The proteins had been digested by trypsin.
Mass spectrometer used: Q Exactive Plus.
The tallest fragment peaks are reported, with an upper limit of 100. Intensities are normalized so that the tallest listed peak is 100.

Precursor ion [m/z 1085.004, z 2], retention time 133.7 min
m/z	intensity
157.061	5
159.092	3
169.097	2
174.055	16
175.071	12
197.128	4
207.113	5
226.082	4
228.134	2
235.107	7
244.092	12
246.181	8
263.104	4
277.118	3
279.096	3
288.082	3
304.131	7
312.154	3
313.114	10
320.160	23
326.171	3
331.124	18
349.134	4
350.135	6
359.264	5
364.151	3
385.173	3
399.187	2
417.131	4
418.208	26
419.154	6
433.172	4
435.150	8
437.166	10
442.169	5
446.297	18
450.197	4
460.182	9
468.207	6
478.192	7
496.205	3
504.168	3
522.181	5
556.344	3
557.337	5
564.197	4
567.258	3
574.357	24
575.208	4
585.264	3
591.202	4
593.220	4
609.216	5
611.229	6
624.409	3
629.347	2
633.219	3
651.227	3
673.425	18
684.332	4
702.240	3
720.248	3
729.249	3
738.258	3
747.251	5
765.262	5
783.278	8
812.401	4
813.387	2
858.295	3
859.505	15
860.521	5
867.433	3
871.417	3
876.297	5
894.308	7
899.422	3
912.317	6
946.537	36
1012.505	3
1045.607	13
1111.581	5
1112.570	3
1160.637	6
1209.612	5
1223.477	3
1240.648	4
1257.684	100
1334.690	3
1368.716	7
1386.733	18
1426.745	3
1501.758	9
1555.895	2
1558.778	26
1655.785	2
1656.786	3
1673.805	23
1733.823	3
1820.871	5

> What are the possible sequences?
SSSSFDGDEPDVSWVQSLVK
Conf.: 99%

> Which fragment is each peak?
| m/z | ion |
|---|---|
| 157.061 | b2-H2O |
| 159.092 | immonium W |
| 175.071 | b2 |
| 207.113 | int(SF-CO) |
| 228.134 | int(VQ) |
| 235.107 | int(SF) |
| 244.092 | b3-H2O |
| 246.181 | y2 |
| 263.104 | int(FD) |
| 288.082 | int(DGD) |
| 312.154 | int(PDV) |
| 331.124 | b4-H2O |
| 349.134 | b4 |
| 350.135 | int(SFD) |
| 359.264 | y3 |
| 399.187 | int(PDVS) |
| 435.150 | int(FDGD) |
| 437.166 | int(SSFD) |
| 446.297 | y4 |
| 468.207 | a5 |
| 478.192 | b5-H2O |
| 496.205 | b5 |
| 556.344 | y5-H2O |
| 557.337 | y5-NH3 |
| 574.357 | y5 |
| 585.264 | int(PDVSW) |
| 593.220 | b6-H2O |
| 611.229 | b6 |
| 629.347 | y11++ |
| 673.425 | y6 |
| 684.332 | int(PDVSWV) |
| 765.262 | b8-H2O |
| 783.278 | b8 |
| 859.505 | y7 |
| 894.308 | b9-H2O |
| 912.317 | b9 |
| 946.537 | y8 |
| 1045.607 | y9 |
| 1160.637 | y10 |
| 1223.477 | b12 |
| 1240.648 | y11-NH3 |
| 1257.684 | y11 |
| 1368.716 | y12-H2O |
| 1386.733 | y12 |
| 1501.758 | y13 |
| 1558.778 | y14 |
| 1655.785 | y15-H2O |
| 1656.786 | y15-NH3 |
| 1673.805 | y15 |
| 1820.871 | y16 |